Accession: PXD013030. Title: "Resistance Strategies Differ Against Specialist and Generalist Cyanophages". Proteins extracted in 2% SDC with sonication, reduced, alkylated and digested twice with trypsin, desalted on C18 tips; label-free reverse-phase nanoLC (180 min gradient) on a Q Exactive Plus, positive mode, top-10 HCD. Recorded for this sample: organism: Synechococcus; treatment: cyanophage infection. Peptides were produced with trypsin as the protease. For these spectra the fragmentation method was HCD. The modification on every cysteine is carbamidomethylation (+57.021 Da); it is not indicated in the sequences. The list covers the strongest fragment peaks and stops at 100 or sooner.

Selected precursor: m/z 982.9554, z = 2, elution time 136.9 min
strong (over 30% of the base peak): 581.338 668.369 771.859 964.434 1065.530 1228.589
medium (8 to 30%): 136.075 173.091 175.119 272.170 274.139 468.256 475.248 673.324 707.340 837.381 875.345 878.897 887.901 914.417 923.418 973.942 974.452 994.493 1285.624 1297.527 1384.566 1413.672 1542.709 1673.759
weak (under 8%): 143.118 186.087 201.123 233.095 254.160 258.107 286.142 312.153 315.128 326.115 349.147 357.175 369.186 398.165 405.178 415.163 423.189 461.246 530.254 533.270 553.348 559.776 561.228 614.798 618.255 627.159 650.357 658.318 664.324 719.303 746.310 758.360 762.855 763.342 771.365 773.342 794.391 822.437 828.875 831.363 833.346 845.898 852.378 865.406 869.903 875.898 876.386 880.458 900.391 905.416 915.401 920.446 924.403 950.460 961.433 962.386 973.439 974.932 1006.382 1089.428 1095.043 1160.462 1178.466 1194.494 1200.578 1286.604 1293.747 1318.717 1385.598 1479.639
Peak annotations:
- b6, 668.37
- b15++, 771.86
- b5, 581.34
- b14, 1413.67
- b15, 1542.71
- b17++, 887.90
- b18-H2O++, 914.42
- b16, 1673.76
- y13, 1297.53
- y2-H2O, 173.09
- precursor-H2O++ M+1, 974.45
- b16++, 837.38
- b14++, 707.34
- b17-H2O++, 878.90
- b4, 468.26
- imm Y, 136.08
- precursor-H2O++, 973.94
- y14, 1384.57
- b18++, 923.42
- y3-H2O, 274.14
- int(NA), 186.09
- b6-H2O, 650.36
- b3, 369.19
- y4-H2O, 405.18
- b2, 254.16
- b8, 822.44
- b15-H2O++, 762.86
- b15-NH3++, 763.34
- y15-H2O, 1479.64
- b16-NH3++, 828.88
- y4, 423.19
- int(IS), 201.12
- int(NAY), 349.15
- int(PDV), 312.15
- int(MT), 233.10
Putative peptide: RPDVISPGGNAYGEEMTAT [near certain]
Modifications: none
Error: +0.9 ppm
Intensity explained: 48%
Backbone bonds with an ion: 11 of 18
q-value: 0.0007
Observed mass: 1963.896 Da
Termini: one end was not made by the enzyme
Order taken from the database: R1-P2, P7-G8, G9-E14